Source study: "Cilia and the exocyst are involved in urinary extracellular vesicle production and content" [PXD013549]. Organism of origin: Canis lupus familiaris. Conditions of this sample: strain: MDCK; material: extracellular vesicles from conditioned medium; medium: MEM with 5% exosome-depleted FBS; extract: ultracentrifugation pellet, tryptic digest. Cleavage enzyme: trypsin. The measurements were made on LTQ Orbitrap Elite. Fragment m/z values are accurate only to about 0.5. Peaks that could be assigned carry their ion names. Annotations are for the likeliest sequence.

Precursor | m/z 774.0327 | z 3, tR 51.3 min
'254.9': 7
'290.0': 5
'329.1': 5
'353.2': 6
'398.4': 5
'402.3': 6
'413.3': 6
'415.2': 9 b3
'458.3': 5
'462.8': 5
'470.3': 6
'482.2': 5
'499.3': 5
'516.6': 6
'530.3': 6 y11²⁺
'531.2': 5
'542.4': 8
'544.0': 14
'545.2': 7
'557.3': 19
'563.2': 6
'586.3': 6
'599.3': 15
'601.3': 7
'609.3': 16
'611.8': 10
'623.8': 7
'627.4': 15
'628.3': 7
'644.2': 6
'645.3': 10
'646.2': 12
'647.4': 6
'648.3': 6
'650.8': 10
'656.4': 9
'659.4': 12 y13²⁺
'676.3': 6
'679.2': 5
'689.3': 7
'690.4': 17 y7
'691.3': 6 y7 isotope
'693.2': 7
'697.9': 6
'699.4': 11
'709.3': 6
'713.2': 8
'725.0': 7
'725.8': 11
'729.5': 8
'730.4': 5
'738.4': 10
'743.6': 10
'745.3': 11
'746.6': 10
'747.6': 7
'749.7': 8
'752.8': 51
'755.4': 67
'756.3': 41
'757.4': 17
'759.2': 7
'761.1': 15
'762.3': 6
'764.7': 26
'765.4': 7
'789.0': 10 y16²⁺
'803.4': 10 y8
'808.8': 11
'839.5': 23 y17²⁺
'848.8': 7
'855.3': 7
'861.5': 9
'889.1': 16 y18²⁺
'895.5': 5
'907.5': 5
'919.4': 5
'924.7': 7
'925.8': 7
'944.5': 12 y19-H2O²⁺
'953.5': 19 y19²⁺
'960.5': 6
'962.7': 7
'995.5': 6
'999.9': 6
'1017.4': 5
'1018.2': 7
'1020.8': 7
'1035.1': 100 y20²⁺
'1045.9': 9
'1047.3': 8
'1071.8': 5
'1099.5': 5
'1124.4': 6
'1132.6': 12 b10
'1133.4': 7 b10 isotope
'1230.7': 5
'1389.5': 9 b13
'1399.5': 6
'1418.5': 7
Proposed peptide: (cam)-GHYEVTGSDEEAGKLQGSGVSR - low; else GH(cam)YEVTGSDEEAGKLQGSGVSR - very low
The peaks do not settle the modification site.